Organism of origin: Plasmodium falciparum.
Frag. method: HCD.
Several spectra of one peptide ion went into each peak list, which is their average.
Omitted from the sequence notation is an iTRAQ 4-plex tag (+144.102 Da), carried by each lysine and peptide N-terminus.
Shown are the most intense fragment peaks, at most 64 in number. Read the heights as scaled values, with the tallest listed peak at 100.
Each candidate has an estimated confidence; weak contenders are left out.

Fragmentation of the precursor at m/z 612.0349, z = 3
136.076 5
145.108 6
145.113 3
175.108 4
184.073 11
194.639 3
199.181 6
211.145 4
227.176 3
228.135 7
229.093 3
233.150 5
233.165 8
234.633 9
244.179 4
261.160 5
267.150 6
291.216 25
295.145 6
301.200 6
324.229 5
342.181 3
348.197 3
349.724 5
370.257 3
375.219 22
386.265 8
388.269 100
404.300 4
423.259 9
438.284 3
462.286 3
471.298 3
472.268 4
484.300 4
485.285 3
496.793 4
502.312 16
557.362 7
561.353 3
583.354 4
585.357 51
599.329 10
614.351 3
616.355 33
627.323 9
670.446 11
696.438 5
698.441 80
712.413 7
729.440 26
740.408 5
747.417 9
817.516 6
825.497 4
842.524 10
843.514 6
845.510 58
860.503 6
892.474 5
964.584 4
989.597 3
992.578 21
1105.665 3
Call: VMPLIFFIINNPK
Match confidence: very high
Mods: only the fixed ones | Chemical formula: C84[13C]6H144N18[15N]2O18S | Matched intensity: 82% | Residues whose order the peaks leave open: none
What each peak is: 145.11 [cleaved tag] | 194.64 [y2 2+] | 199.18 [internal LI-CO] | 211.15 [internal PL] | 227.18 [internal LI] | 228.14 [internal IN] | 229.09 [internal NN] | 233.17 [internal IF-CO] | 244.18 [b1] | 261.16 [internal IF] | 267.15 [internal FF-CO] | 291.22 [y1] | 295.15 [internal FF] | 324.23 [internal PLI] | 342.18 [internal MPL] | 370.26 [y2-H2O] | 375.22 [b2] | 388.27 [y2] | 471.30 [internal PLIF] | 472.27 [b3] | 484.30 [y3-H2O] | 485.29 [y3-NH3] | 502.31 [y3] | 557.36 [a4] | 585.36 [b4] | 599.33 [y4-NH3] | 616.36 [y4] | 670.45 [a5] | 698.44 [b5] | 712.41 [y5-NH3] | 729.44 [y5] | 817.52 [a6] | 825.50 [y6-NH3] | 842.52 [y6] | 843.51 [y6 13C] | 845.51 [b6] | 964.58 [a7] | 989.60 [y7] | 992.58 [b7] | 1105.67 [b8]